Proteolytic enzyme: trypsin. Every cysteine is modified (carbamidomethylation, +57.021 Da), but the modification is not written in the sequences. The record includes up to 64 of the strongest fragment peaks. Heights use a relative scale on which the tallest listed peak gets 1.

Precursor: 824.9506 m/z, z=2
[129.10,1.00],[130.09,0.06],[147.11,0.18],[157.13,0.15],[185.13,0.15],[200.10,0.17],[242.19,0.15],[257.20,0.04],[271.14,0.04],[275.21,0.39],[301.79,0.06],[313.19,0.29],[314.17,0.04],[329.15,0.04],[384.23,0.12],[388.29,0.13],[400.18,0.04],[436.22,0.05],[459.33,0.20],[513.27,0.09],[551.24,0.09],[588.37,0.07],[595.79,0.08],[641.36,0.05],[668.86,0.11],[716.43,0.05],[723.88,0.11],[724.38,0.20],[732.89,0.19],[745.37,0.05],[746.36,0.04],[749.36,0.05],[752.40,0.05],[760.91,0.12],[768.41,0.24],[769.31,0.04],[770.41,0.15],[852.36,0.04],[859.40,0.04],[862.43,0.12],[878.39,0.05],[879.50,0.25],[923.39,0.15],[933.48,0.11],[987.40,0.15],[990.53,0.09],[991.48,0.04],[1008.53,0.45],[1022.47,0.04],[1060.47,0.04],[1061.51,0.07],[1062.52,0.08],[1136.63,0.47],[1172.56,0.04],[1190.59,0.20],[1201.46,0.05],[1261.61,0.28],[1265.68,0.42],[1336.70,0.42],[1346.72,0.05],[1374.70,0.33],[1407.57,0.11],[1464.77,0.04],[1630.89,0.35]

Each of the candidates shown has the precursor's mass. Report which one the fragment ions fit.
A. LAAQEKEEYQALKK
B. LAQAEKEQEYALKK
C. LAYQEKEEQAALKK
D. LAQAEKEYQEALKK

Candidate D: LAQAEKEYQEALKK. The counts of b and y ions that match are 21 for A, 23 for B, 14 for C and 27 for D.

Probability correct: 99%
Fragment matches:
mz,ion
147.11,y1
275.21,y2
388.29,y3
459.33,y4
588.37,y5
716.43,y6
879.50,y7
1008.53,y8
1136.63,y9
1265.68,y10
1336.70,y11
668.86,y11^2
1464.77,y12
732.89,y12^2
768.41,y13^2
185.13,b2
313.19,b3
384.23,b4
513.27,b5
641.36,b6
770.41,b7
933.48,b8
1061.51,b9
1190.59,b10
595.79,b10^2
1261.61,b11
1374.70,b12
129.10,y1-18
130.09,y1-17
257.20,y2-18
990.53,y8-18
723.88,y12-18^2
724.38,y12-17^2
752.40,b7-18
1172.56,b10-18
157.13,a2
200.10,int(AQ)
242.19,int(LK)
271.14,int(AQA)
314.17,int(EAL)
329.15,int(QAE)
400.18,int(AQAE)
1062.52,b9 iso1